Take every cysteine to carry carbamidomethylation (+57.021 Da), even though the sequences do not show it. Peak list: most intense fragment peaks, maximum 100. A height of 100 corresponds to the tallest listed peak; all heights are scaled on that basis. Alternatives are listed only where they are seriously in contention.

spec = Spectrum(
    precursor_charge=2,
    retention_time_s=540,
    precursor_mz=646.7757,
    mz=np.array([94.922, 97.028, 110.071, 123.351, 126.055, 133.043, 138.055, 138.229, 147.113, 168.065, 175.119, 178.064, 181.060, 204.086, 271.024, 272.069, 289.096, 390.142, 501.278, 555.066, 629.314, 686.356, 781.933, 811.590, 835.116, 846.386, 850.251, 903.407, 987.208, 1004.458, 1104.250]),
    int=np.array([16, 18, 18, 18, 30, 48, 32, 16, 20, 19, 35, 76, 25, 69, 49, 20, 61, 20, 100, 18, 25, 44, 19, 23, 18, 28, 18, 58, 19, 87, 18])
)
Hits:
- CQTGCGQPTQR	99%
Mods: only the fixed ones; Formula: C48H81N19O19S2; Calculated monoisotopic mass: 1291.5398 Da; Precursor error: -2.2 ppm; Bond coverage: 6 of 10
Peak assignments: 133.043: a1+, 175.119: y1+, 272.069: b2-NH3+, 289.096: b2+, 390.142: b3+, 501.278: y4+, 686.356: y6+, 846.386: y7+, 903.407: y8+, 1004.458: y9+

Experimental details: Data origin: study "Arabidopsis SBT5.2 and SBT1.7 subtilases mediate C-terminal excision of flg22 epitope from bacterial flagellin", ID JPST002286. Sample conditions: organism: Arabidopsis thaliana; strain: Columbia; material: leaf apoplastic fluid; genotype: wild type; extract: Lys-C/trypsin digest. enzyme=trypsin. Mass spectrometer Q Exactive, fragmentation HCD.